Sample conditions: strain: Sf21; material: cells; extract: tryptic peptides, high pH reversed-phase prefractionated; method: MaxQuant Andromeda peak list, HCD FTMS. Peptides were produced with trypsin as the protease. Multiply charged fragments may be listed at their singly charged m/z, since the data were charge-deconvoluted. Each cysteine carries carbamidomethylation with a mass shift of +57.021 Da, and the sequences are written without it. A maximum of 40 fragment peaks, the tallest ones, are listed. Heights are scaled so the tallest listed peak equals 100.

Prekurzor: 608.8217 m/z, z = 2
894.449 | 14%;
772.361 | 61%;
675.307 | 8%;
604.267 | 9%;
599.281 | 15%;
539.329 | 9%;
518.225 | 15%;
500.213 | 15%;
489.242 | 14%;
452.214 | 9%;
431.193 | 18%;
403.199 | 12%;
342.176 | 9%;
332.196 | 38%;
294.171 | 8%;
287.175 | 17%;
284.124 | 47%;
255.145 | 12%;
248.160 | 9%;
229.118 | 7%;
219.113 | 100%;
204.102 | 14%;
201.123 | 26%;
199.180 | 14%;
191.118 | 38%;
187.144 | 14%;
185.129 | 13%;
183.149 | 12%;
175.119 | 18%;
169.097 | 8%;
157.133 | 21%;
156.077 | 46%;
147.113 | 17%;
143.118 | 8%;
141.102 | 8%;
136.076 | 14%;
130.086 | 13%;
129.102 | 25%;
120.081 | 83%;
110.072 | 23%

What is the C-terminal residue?
Histidine, written H.

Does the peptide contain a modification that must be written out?
The answer is no.

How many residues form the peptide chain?
The peptide has 11 residues.

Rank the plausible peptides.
{"FAILPADFSVH": 0.99}

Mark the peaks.
- 110.07: Imm-H
- 120.08: Imm-F
- 141.10: int. PA-CO
- 156.08: y1
- 157.13: int. AI-CO
- 169.10: int. PA
- 185.13: int. AI
- 191.12: a2
- 219.11: b2
- 255.15: y2
- 284.12: int. PAD
- 332.20: b3
- 342.18: y3
- 431.19: int. PADF
- 489.24: y4
- 518.23: int. PADFS
- 604.27: y5
- 675.31: y6
- 772.36: y7

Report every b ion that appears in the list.
b2 and b3.

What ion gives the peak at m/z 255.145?
You are looking at y2 at m/z 255.145, which corresponds to the last 2 residues (VH), charge 1+.